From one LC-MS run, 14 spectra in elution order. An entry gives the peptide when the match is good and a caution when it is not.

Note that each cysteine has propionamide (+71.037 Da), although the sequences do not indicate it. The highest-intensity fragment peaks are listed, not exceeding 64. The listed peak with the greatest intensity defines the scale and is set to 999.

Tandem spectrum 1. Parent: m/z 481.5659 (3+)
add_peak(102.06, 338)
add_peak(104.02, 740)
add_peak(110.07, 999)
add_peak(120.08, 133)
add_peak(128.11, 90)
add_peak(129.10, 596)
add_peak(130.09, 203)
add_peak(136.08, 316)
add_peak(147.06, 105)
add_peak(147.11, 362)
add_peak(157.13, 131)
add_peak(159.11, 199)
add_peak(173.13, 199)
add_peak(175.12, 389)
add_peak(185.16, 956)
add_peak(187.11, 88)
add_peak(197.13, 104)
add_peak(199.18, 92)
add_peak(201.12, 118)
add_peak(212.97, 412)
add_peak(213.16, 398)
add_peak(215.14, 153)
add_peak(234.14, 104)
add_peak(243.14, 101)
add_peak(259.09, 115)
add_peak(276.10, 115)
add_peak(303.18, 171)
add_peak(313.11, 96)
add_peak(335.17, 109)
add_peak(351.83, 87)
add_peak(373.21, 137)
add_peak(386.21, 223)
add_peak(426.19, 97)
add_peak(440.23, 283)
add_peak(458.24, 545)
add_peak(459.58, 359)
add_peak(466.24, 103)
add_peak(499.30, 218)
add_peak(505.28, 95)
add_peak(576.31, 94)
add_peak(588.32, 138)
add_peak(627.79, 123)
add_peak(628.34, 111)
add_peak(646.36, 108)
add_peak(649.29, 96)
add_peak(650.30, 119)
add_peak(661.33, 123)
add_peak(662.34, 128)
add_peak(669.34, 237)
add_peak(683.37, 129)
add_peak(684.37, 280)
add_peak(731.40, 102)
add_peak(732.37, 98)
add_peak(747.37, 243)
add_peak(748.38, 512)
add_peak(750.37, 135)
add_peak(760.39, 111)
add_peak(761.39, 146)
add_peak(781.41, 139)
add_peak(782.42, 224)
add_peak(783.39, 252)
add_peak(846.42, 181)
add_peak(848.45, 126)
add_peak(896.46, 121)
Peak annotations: y1 +R at 175.12, y2 +Q at 303.18, y3 +H at 440.23, y5 +TQ at 669.34, y5^2 at 335.17, y6 +N at 783.39, y7 +L at 896.46, y8^2 +L at 505.28, a1 at 147.06, a2 at 276.10, imm(E) at 102.06, imm(H) at 110.07
Peptide matches:
* CEELLNTQHQR selected as M+1 (fairly confident)
Explained intensity: 23%
From protein: Coiled-coil domain containing 91 (CCDC91, A0A3Q1LKF0)

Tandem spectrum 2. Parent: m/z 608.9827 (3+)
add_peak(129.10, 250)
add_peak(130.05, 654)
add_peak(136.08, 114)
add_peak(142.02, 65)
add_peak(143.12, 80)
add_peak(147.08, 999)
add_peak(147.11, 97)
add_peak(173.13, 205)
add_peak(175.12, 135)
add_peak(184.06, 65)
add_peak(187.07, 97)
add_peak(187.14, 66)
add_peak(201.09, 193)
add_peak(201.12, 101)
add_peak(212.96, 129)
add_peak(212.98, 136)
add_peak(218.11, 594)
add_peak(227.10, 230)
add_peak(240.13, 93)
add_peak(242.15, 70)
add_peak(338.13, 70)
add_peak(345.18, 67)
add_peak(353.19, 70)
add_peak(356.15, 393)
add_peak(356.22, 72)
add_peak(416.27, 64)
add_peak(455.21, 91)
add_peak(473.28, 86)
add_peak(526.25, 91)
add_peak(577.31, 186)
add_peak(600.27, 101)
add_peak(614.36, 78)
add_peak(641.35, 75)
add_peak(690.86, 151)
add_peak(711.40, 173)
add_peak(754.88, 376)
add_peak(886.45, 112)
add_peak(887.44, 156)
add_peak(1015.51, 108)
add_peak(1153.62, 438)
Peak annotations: y1 +Q at 147.08, y2 +A at 218.11, b3 +KTD at 345.18, b4 +K at 473.28, b11 at 1153.62, b11^2 at 577.31, b14^2 +PEE at 754.88, y1-NH3 at 130.05, y2-NH3 at 201.09, int(PE) at 227.10, int(PAA) at 240.13, int(LQ) at 242.15, int(PEE) at 356.15
Peptide matches:
* KTDKPAAELQAPEEVAQ (fairly confident)
Explained intensity: 60%
From protein: Pyridoxal phosphate homeostasis protein (PLPBP, Q3T0G5)
Specificity: one end was not made by the enzyme

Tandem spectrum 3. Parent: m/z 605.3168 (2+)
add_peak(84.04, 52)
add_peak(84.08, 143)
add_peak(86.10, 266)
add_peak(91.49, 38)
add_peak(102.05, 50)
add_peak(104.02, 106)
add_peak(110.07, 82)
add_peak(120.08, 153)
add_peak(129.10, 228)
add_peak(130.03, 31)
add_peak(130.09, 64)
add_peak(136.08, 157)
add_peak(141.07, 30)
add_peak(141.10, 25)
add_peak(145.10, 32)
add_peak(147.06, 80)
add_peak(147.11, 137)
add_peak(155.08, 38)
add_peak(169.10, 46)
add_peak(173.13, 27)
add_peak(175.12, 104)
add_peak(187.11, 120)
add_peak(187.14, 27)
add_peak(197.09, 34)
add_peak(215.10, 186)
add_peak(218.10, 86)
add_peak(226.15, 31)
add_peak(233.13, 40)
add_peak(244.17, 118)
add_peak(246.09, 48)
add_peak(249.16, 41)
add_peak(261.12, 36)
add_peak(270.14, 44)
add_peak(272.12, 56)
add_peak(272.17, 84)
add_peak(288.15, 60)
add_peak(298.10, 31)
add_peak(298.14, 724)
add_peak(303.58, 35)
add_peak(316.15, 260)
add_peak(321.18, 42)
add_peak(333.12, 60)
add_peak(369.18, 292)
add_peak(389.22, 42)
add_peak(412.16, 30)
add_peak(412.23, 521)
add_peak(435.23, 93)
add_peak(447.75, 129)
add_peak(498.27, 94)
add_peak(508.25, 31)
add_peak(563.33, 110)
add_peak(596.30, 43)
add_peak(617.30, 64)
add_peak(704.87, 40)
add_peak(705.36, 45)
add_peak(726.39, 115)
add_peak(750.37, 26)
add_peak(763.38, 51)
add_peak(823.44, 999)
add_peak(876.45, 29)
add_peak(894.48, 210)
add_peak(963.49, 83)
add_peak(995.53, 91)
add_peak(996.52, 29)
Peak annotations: y1 +R at 175.12, y2 +P at 272.17, y3 +Y at 435.23, y4 +K at 563.33, y5 +Y at 726.39, y6 +P at 823.44, y6^2 at 412.23, y7 +A at 894.48, y7^2 at 447.75, y8 +T at 995.53, y8^2 at 498.27, b2 +(+27.99)-SV at 215.10, b3 +T at 316.15, b2-H2O at 197.09, b3-H2O at 298.14, b4-H2O at 369.18, a2 at 187.11, a3 at 288.15, int(AP-CO) at 141.10, int(AP) at 169.10, int(PY-CO) at 233.13, int(PY) at 261.12, int(TAP) at 270.14, int(PYK) at 389.22, imm(K-NH3) at 84.08, imm(Y) at 136.08
Peptide matches:
* (+27.99)-SVTAPYKYPR (fairly confident)
Explained intensity: 66%
From protein: Acyl-coenzyme A synthetase ACSM1, mitochondrial (ACSM1, Q9BEA2)

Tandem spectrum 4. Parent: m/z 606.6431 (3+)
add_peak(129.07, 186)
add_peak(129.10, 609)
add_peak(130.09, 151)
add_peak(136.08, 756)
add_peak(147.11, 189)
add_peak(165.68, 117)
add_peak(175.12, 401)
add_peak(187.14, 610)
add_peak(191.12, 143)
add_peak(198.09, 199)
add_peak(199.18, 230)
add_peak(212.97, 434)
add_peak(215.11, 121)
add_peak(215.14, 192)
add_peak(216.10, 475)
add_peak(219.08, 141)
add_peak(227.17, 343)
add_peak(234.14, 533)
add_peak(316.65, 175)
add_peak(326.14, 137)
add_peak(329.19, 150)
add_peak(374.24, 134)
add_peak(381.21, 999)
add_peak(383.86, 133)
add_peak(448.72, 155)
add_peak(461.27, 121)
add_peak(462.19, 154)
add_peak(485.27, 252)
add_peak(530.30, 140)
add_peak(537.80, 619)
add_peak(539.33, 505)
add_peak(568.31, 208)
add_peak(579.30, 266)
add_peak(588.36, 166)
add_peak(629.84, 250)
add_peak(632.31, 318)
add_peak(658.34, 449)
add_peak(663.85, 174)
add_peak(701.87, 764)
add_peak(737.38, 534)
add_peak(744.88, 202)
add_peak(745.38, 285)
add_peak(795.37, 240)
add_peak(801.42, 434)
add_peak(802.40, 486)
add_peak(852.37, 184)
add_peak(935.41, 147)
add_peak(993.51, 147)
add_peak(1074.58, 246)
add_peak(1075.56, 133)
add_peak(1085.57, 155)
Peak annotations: y1 +R at 175.12, y3 +PG at 329.19, y5 +PL at 539.33, y10 at 1074.58, y10^2 at 537.80, y12^2 +PS at 629.84, y13^2 +G at 658.34, y14^2 +S at 701.87, y15^2 +A at 737.38, y16^2 +Q at 801.42, b2 +GA at 129.07, b3 +S at 216.10, y2-NH3 at 215.11, b3-H2O at 198.09, b4-H2O at 326.14
Peptide matches:
* GASQASGPSPGPHFPLPGR selected as M+1 (confident)
Explained intensity: 36%
From protein: Thyroid receptor-interacting protein 6 (TRIP6, Q3SX26)

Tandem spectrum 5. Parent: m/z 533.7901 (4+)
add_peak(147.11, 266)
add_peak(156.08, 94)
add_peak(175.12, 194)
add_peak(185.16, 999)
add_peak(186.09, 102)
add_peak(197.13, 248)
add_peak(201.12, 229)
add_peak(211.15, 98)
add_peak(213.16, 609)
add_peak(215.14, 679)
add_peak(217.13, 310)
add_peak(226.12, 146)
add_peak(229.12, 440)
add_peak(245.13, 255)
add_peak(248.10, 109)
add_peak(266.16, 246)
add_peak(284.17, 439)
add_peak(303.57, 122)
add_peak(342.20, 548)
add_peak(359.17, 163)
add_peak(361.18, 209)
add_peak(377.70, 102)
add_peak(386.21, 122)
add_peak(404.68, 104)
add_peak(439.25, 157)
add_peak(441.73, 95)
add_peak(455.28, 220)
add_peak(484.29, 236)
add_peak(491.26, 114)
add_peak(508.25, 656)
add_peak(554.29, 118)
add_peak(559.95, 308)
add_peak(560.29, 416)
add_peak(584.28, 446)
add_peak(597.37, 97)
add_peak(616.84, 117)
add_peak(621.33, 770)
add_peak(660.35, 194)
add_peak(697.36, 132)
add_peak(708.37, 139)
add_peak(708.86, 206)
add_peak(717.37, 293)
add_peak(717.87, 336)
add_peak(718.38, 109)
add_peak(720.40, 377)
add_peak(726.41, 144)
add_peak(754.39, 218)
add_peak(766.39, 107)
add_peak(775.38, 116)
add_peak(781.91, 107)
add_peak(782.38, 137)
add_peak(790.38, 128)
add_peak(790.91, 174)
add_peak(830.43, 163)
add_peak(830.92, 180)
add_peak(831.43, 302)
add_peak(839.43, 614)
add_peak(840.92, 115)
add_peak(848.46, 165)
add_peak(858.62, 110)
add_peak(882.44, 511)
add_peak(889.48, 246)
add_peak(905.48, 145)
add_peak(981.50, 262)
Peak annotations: y1 +K at 147.11, y2 +H at 284.17, y4 +SI at 484.29, y5 +L at 597.37, y6 +Q(+0.98) at 726.41, y7 +Y at 889.48, y10^2 +TNK at 616.84, y11^2 +S at 660.35, y12^2 +N at 717.37, y13^2 +F at 790.91, y14^2 +P at 839.43, y14^3 at 559.95, b2 +IV at 213.16, b3 +E at 342.20, b4 +I at 455.28, y2-H2O at 266.16, y12-H2O^2 at 708.37, y12-NH3^2 at 708.86, y13-H2O^2 at 781.91, y13-NH3^2 at 782.38, y14-H2O^2 at 830.43, y14-NH3^2 at 830.92, a2 at 185.16, int(PFN) at 359.17, int(VEIP) at 439.25, y14^3+i at 560.29, y12^2+i at 717.87
Peptide matches:
* IVEIPFNSTNKYQ(+0.98)LSIHK (confident)
Explained intensity: 48%
From protein: Sodium/potassium-transporting ATPase subunit alpha-1 (ATP1A1, Q08DA1)

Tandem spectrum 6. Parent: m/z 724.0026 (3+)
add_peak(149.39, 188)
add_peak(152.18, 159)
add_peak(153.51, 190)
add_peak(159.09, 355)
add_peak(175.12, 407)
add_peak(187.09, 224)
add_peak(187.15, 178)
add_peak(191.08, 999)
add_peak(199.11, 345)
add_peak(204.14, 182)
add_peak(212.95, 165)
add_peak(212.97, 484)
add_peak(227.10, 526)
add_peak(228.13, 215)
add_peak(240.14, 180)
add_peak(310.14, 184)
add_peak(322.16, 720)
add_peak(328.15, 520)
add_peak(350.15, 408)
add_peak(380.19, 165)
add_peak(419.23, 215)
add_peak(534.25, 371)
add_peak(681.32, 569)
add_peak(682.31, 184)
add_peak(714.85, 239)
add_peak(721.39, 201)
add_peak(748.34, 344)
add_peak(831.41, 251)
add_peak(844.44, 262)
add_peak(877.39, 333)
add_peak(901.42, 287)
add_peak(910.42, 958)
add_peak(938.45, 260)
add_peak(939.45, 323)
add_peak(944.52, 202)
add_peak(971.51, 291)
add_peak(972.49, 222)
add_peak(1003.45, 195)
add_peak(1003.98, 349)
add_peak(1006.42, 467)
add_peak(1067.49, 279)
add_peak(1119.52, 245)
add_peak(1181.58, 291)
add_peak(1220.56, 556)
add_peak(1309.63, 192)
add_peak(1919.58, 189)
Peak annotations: y2 +GK at 204.14, y4 +QS at 419.23, y5 +D at 534.25, y6 +F at 681.32, y9 +GTV at 938.45, y10 +E at 1067.49, y12 +EI at 1309.63, y17^2 at 910.42, y18^2 +W at 1003.45, b2 +YW at 350.15, y13-H2O^2 at 714.85, y17-H2O^2 at 901.42, a2 at 322.16, int(HEI) at 380.19, imm(W) at 159.09, y9+i at 939.45
Peptide matches:
* YWSTNAHEIEGTVFDQSGK selected as M+1 (confident)
Explained intensity: 38%
From protein: Oxysterol-binding protein (OSBPL3, F1MLJ5)

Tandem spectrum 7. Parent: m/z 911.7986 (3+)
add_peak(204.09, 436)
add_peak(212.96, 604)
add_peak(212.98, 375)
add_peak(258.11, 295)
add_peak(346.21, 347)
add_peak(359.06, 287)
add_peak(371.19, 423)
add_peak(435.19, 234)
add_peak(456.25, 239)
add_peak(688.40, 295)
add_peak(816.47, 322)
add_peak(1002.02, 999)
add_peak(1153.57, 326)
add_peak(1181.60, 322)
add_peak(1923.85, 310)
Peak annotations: y3 +AQK at 346.21, y6 +TQL at 688.40, y7 +Q at 816.47, y18^2 at 1002.02, y21^2 +EET at 1181.60, b3 +LEQ at 371.19, int(EQ) at 258.11
Peptide matches:
* LEQEETPGSDKVTIM(+15.99)ELQTQLAQK selected as M+1 (tentative)

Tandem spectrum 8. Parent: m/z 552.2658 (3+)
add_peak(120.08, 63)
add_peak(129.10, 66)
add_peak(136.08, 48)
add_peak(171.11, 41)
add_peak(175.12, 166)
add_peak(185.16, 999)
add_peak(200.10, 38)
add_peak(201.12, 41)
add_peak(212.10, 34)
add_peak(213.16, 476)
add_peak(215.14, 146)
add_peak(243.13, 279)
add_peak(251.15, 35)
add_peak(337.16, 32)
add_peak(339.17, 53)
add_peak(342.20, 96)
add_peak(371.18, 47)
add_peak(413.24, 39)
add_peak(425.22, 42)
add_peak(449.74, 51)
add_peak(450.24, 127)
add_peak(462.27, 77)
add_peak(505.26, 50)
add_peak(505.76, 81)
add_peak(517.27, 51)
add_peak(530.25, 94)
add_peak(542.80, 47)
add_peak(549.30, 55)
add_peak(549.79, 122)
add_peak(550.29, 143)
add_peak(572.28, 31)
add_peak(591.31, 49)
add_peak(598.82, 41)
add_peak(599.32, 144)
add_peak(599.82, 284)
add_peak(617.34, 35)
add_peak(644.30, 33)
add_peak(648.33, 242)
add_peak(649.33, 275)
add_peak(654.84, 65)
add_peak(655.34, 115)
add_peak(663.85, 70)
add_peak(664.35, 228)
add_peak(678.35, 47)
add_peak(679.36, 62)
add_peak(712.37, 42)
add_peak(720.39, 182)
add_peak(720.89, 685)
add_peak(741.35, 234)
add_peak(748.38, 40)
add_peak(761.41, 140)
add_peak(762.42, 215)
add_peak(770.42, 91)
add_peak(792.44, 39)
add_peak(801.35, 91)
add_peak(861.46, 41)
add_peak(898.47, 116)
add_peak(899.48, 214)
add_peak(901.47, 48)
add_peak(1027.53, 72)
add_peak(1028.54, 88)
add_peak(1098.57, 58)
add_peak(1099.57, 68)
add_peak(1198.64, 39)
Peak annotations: y1 +R at 175.12, y4 +PE(+14.02)D at 530.25, y5 +N at 644.30, y6 +P at 741.35, y6^2 at 371.18, b4 at 425.22, b5 +F at 572.28, b7 +DN at 801.35, imm(F) at 120.08
Peptide matches:
* HSTVFDNLPNPE(+14.02)DR (doubtful)

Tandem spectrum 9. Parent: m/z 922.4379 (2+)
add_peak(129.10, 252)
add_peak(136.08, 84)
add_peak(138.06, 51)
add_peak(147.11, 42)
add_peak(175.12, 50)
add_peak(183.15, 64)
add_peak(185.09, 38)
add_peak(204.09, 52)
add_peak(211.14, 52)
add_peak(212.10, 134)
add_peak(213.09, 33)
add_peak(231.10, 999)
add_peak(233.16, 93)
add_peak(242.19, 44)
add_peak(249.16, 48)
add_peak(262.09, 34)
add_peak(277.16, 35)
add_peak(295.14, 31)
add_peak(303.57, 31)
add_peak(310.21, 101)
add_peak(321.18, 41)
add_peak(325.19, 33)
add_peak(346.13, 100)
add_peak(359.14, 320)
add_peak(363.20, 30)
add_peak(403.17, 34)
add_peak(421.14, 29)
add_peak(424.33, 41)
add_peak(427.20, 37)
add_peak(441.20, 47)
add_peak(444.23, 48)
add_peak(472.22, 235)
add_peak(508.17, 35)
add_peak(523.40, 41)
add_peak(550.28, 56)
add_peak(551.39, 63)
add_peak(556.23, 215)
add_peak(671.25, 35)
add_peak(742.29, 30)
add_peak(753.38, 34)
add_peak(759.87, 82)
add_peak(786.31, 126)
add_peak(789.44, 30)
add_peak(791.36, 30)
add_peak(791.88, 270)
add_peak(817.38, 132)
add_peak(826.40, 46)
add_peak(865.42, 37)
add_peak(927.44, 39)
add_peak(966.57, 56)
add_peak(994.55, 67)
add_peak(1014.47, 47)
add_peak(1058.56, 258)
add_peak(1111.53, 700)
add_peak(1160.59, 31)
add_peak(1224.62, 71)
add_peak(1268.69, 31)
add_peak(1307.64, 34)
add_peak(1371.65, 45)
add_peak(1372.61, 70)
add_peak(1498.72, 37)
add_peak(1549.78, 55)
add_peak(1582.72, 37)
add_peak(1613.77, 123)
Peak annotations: y2 +PD at 231.10, y3 +D at 346.13, y7 at 786.31, b2 +KI at 242.19, b5 +PIV at 551.39, b10 at 1058.56, b12 +PL at 1268.69, b15 +DDD at 1613.77, y2-H2O at 213.09, y6-H2O at 671.25, b10-CH4SO at 994.55, b15-CH4SO at 1549.78, a5 at 523.40, int(PIV) at 310.21, int(SM(+15.99)AD) at 421.14, int(DPLD) at 441.20, int(PLDDD) at 556.23
Peptide matches:
* KIPIVSSM(+15.99)ADPLDDDPD (fairly confident)
Explained intensity: 38%
From protein: Na(+)/H(+) exchange regulatory cofactor NHE-RF3 (PDZK1, Q3T0X8)
Specificity: one end was not made by the enzyme

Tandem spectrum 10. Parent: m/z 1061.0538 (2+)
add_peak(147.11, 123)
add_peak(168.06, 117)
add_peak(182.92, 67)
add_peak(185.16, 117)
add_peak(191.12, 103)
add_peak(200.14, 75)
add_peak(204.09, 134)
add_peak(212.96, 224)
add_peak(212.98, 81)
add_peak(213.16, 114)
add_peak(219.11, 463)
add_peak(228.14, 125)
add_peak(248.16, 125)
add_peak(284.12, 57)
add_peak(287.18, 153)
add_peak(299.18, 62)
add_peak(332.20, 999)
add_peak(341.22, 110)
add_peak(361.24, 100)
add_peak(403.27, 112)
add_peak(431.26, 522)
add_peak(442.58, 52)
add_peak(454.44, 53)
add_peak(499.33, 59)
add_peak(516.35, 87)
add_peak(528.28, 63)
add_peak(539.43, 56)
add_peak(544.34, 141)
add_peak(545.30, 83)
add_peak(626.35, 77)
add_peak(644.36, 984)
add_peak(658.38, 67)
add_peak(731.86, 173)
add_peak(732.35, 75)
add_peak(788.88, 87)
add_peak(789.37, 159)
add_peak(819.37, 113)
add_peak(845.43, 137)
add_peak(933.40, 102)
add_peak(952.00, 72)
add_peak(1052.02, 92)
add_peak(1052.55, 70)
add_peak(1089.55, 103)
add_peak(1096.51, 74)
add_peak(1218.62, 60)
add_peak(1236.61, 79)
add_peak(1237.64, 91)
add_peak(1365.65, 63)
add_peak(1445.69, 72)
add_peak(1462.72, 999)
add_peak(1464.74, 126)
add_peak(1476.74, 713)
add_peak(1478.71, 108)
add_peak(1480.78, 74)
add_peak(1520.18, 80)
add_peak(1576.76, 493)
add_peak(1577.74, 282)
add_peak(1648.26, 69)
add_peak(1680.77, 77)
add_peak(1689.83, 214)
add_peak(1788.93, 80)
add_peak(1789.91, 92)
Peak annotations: y1 +K at 147.11, y2 +T at 248.16, y3 +L at 361.24, y6 +PGE at 644.36, y10 at 1089.55, y11 +F at 1236.61, y12 +E at 1365.65, y13 +P at 1462.72, y13^2 at 731.86, y14 +N at 1576.76, y14^2 at 788.88, y15 +L at 1689.83, y15^2 at 845.43, y16 +V at 1788.93, b2 +AF at 219.11, b3 +I at 332.20, b4 +V at 431.26, b5 +L at 544.34, b6 +N at 658.38, b13 at 1476.74, y6-H2O at 626.35, y11-H2O at 1218.62, y13-NH3 at 1445.69, a2 at 191.12, a4 at 403.27, a5 at 516.35, int(IV-CO) at 185.16, int(LN-CO) at 200.14, int(IV) at 213.16, int(LN) at 228.14, int(PGE) at 284.12
Peptide matches:
* AFIVLNPEFSSRDPGELTK selected as M+1 (confident)
Explained intensity: 71%
From protein: Acyl-coenzyme A synthetase ACSM1, mitochondrial (ACSM1, Q9BEA2)

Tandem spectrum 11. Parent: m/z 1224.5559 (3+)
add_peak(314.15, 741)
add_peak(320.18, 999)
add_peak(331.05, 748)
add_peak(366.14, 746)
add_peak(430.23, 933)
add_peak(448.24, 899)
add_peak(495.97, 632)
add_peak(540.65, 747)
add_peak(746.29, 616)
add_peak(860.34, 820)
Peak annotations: y3 +TSL at 320.18, y4 +Q at 448.24, b3 +NQA at 314.15, b7 at 746.29, b8 +N at 860.34, y4-H2O at 430.23
Peptide matches:
* NQASSEENPYGSVDLNKGENNSGFQNIDDVQTSL selected as M+1 (tentative)

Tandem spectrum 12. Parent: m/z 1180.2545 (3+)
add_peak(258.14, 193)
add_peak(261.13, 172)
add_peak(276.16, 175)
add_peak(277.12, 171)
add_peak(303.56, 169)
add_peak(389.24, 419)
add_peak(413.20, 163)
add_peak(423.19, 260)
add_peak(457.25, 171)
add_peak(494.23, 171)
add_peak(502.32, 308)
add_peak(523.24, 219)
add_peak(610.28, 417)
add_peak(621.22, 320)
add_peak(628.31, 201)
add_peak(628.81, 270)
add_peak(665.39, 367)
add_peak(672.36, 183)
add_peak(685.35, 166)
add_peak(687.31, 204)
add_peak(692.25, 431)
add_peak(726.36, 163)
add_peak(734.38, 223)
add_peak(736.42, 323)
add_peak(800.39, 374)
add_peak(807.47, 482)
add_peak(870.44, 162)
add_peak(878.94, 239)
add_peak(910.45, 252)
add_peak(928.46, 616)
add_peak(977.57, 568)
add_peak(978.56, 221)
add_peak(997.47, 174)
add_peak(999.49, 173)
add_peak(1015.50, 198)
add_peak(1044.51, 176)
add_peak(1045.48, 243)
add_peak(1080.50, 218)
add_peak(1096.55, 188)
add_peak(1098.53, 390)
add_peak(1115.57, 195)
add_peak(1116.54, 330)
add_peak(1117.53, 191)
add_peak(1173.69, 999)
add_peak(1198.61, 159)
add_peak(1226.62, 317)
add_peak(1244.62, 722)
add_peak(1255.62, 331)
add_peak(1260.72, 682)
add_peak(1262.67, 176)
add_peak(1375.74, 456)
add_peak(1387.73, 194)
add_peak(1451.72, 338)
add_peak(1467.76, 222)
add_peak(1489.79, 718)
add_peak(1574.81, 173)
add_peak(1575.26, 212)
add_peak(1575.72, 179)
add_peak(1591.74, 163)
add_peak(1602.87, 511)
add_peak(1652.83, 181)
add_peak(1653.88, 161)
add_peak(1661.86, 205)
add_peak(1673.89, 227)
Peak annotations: y4 at 457.25, y11 at 1198.61, b2 +EF at 277.12, b15 at 1591.74, b23^2 at 1255.62, b9-H2O at 997.47
Peptide matches:
* EFLPEGQDVSAFVTAQKVEYTLGEELEAPGQR selected as M+1 (tentative)

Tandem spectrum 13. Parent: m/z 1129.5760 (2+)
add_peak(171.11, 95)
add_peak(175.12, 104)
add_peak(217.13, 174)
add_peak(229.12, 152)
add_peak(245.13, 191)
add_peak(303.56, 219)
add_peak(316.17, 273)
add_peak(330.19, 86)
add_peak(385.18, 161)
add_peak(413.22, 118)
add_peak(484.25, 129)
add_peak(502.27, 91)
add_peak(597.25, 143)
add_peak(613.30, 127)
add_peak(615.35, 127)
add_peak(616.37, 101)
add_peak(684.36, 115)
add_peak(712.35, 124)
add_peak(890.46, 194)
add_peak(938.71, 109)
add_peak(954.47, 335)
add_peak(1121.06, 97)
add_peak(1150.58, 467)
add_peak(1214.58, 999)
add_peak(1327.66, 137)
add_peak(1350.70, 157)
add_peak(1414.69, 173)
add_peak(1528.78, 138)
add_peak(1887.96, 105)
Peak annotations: y5 at 597.25, y8 +PFI at 954.47, y10 +PY at 1214.58, y11 +L at 1327.66, y12 +S at 1414.69, b2 +VE at 229.12, y8-CH4SO at 890.46, y10-CH4SO at 1150.58, y12-CH4SO at 1350.70, b6-H2O at 613.30, b7-H2O at 712.35, int(PF-CO) at 217.13, int(PF) at 245.13, int(PFA) at 316.17, int(PFASV) at 502.27, int(PFASVL) at 615.35
Peptide matches:
* VEPFASVLSLPYPFISEM(+15.99)SK selected as M+1 (fairly confident)
Explained intensity: 71%
From protein: Large ribosomal subunit protein uL1m (MRPL1, A6QPQ5)

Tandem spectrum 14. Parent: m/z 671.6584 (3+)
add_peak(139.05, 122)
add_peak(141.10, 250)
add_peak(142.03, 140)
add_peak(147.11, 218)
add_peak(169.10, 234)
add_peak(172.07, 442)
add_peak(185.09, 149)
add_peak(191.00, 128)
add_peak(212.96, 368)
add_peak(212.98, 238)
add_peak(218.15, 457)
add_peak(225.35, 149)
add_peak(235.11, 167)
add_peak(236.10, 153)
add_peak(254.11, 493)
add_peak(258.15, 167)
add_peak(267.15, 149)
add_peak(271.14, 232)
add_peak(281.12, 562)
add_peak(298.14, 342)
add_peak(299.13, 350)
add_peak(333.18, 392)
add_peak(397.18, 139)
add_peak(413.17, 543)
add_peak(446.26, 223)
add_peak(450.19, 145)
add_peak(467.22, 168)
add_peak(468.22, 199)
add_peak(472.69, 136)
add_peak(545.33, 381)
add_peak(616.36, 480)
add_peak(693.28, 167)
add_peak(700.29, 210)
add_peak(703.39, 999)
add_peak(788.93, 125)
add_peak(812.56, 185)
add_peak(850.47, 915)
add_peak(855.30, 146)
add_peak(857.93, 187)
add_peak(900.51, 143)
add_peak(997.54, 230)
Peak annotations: y1 +K at 147.11, y2 +A at 218.15, y3 +D at 333.18, y4 +I at 446.26, y5 +V at 545.33, y6 +A at 616.36, y7 +S at 703.39, y8 +F at 850.47, y9 +F at 997.54, y16^2 at 857.93, b2 +(+27.99)-VG at 185.09, b3 +N at 299.13, b5 +PA at 467.22, b3-H2O at 281.12, b5-NH3 at 450.19, b7-H2O at 693.28, a3 at 271.14, int(PA-CO) at 141.10, int(PA) at 169.10, int(GN) at 172.07, int(FS) at 235.11, int(SAV) at 258.15, int(PAE) at 298.14, int(PAED) at 413.17
Peptide matches:
* (+27.99)-VGNPAEDFGTFFSAVIDAK (fairly confident)
Explained intensity: 72%

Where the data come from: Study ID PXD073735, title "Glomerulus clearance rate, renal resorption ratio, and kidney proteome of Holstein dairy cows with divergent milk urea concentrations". This one is from Bos taurus. Experimental condition: strain: German Holstein; material: kidney cortex and medulla; medium: total mixed ration, 15% crude protein. The enzyme used for digestion was trypsin. Data acquired on Q Exactive HF.